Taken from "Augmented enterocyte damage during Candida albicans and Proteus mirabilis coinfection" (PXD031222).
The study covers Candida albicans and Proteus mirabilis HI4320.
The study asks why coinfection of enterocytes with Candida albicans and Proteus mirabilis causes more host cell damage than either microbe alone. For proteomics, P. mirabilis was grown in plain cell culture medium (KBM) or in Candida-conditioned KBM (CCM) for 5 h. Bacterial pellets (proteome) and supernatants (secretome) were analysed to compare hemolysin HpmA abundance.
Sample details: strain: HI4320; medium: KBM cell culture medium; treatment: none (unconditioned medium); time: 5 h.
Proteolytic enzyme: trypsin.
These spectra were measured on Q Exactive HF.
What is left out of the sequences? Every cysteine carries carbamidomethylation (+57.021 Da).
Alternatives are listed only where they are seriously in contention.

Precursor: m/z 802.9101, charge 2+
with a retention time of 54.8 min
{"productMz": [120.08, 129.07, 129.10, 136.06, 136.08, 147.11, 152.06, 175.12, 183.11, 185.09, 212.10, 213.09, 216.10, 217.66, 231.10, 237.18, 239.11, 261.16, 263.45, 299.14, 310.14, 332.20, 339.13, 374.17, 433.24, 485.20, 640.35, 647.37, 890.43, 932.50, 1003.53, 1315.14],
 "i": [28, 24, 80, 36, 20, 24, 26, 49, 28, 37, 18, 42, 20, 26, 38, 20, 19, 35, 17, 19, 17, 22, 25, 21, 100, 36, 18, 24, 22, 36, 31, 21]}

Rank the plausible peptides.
{"GSQTEVAGDLTITANK": "very high"}

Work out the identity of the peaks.
147.11	y1
261.16	y2
332.20	y3
433.24	y4
647.37	y6
932.50	y9
1003.53	y10
374.17	b4
129.10	y1-H2O
485.20	b5-H2O

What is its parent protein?
Hemolysin (hpmA, P16466, Proteus mirabilis), residues 808 to 823; it is shared, with other genes numbering 1.